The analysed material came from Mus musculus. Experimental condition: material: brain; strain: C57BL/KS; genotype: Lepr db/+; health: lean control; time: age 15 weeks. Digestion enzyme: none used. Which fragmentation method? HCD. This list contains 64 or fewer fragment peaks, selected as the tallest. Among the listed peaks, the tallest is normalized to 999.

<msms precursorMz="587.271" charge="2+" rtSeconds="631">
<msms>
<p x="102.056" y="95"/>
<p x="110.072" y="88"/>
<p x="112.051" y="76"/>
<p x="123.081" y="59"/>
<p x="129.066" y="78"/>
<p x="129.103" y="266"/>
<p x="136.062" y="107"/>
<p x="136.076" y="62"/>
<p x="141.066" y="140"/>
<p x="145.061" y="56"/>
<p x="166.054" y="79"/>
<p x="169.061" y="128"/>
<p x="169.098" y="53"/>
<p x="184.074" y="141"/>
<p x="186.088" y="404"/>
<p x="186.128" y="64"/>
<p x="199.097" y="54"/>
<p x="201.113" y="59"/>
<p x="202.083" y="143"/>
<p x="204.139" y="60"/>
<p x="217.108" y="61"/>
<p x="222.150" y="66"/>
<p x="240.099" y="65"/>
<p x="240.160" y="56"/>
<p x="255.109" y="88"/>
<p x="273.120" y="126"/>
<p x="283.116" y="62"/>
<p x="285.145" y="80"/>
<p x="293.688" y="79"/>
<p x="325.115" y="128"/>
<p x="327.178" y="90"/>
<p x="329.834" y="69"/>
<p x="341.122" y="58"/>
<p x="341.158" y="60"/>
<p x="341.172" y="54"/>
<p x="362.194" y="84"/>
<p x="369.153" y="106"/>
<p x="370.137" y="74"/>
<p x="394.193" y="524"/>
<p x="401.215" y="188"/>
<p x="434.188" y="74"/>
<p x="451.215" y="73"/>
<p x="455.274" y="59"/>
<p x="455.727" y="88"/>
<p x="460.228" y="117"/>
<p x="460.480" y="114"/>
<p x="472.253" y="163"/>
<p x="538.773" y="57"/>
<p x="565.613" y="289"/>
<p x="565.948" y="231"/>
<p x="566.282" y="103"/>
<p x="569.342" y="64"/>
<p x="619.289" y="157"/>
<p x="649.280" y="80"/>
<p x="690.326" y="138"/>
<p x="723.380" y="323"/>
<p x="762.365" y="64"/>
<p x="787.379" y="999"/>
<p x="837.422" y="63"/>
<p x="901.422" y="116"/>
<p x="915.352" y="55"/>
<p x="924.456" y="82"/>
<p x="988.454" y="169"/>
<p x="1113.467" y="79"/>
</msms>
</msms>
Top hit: ANSNPAM(+15.99)APRE
Conf.: 99%
Lower-ranked matches: none close
Calculated mass: 1172.5244 Da | Share of listed intensity explained: 55% | Protein match: Somatostatin (Sst, P60041) | Location: 90-100 | Species: Mus musculus | Order not shown by the fragments: A1-N2, P9-E11
Peak assignments: {"immonium E": 102.06, "b(2)-NH3": 169.06, "int PA": 169.10, "int NS-H2O": 184.07, "b(2)": 186.09, "int NS": 202.08, "b(3)-H2O": 255.11, "b(3)": 273.12, "y(7)-CH4SO^2": 362.19, "b(4)-H2O": 369.15, "b(4)-NH3": 370.14, "y(7)^2": 394.19, "y(3)": 401.22, "y(8)^2": 451.22, "y(4)": 472.25, "y(5)": 619.29, "y(6)": 690.33, "y(7)-CH4SO": 723.38, "y(7)": 787.38, "y(8)-CH4SO": 837.42, "y(8)": 901.42, "y(9)-CH4SO": 924.46, "y(9)": 988.45}